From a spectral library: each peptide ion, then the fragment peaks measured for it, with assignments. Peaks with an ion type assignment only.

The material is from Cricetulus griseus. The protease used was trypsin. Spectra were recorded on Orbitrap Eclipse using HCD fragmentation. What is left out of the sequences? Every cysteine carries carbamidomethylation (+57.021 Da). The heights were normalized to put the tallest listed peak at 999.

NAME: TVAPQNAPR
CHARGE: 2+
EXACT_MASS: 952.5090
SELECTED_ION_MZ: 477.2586
m/z,相対強度,帰属
101.070,122,Q immonium
173.128,999,a(2)
175.118,194,y(1)
201.122,756,b(2)
226.118,135,int PQ
244.165,204,a(3)
272.168,206,y(2)
333.170,72,y(6)-NH3++
341.684,940,y(6)++
377.204,266,y(7)++
457.249,151,y(4)
585.311,147,y(5)
682.358,872,b(7)
753.392,699,y(7)
Estimated probability: 0.99

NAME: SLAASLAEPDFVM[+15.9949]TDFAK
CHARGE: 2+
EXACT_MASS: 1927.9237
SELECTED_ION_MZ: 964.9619
m/z,相対強度,帰属
173.127,169,a(2)
201.123,255,b(2)
212.103,67,int AAS-H2O
230.113,63,int AAS
254.150,67,b(3)-H2O
272.159,349,b(3)
325.187,106,b(4)-H2O
343.197,148,b(4)
365.219,62,y(3)
412.219,160,b(5)-H2O
430.228,92,b(5)
480.246,48,y(4)
525.304,184,b(6)-H2O
543.308,84,b(6)
581.294,70,y(5)
593.774,39,y(10)++
596.338,104,b(7)-H2O
614.355,58,b(7)
725.376,64,b(8)-H2O
728.329,135,y(6)
827.396,42,y(7)
956.446,40,precursor-NH3++
974.466,72,y(8)
1089.507,44,y(9)
1122.544,420,y(10)-CH4SO
1168.526,62,y(10)-H2O
1186.541,999,y(10)
1251.585,104,y(11)-CH4SO
1297.582,107,y(11)-H2O
1315.581,303,y(11)
1322.621,196,y(12)-CH4SO
1386.619,463,y(12)
1435.706,60,y(13)-CH4SO
1499.702,104,y(13)
1522.736,62,y(14)-CH4SO
1657.786,37,y(15)
Estimated probability: 0.99